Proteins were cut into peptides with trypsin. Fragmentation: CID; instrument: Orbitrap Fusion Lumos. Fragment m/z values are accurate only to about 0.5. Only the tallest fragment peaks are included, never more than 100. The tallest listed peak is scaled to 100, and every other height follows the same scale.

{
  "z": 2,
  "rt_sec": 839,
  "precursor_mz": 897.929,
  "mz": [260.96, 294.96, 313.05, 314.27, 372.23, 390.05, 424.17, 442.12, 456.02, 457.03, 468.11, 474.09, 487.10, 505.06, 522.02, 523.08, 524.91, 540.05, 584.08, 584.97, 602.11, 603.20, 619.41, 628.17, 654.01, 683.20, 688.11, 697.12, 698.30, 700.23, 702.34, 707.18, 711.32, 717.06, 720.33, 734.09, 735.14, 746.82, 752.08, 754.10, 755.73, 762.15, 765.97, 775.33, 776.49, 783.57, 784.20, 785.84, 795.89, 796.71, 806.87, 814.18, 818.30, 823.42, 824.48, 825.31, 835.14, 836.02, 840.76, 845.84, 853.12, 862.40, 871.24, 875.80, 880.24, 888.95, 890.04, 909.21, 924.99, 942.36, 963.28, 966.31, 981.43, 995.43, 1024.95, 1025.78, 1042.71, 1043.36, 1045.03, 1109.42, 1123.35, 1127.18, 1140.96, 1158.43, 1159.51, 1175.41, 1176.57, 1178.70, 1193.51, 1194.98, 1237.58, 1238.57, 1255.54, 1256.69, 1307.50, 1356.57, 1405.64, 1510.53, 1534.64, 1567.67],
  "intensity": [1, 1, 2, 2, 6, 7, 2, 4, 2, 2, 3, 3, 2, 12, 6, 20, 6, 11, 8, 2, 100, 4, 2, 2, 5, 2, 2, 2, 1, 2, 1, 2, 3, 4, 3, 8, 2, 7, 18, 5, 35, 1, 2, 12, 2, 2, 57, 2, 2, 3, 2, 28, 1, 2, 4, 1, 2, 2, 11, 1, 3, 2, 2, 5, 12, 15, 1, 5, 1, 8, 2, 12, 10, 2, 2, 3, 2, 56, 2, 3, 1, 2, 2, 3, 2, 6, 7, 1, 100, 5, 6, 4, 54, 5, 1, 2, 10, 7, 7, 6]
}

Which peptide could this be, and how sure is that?
1. NLGPGTPDTKPDPDENK (confidence 99%)

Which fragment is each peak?
| m/z | ion |
|---|---|
| 390.05 | y3 |
| 505.06 | y4 |
| 602.11 | y5 |
| 717.06 | y6 |
| 814.18 | y7 |
| 942.36 | y8 |
| 1043.36 | y9 |
| 1158.43 | y10 |
| 1255.54 | y11 |
| 628.17 | y11²⁺ |
| 1356.57 | y12 |
| 1510.53 | y14 |
| 755.73 | y14²⁺ |
| 1567.67 | y15 |
| 784.20 | y15²⁺ |
| 840.76 | y16²⁺ |
| 540.05 | b6 |
| 752.08 | b8 |
| 853.12 | b9 |
| 981.43 | b10 |
| 1193.51 | b12 |
| 1405.64 | b14 |
| 1534.64 | b15 |
| 584.08 | y5-H2O |
| 1237.58 | y11-H2O |
| 775.33 | y15-H2O²⁺ |
| 523.08 | b6-NH3 |
| 734.09 | b8-H2O |
| 963.28 | b10-H2O |
| 1175.41 | b12-H2O |
| 1176.57 | b12-NH3 |
| 888.95 | precursor-H2O²⁺ |
| 584.97 | y5-H2O iso1 |
| 603.20 | y5 iso1 |
| 1159.51 | y10 iso1 |
| 1256.69 | y11 iso1 |

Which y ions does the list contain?
y3, y4, y5, y6, y7, y8, y9, y10, y11, y12, y14, y15 and y16.

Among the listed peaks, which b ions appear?
b6, b8, b9, b10, b12, b14 and b15.

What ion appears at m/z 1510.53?
m/z 1510.53 represents y14, namely the last 14 residues (PGTPDTKPDPDENK), charge 1+.

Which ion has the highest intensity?
Ion: y5. m/z: 602.11. Corresponds to the last 5 residues (PDENK), charge 1+.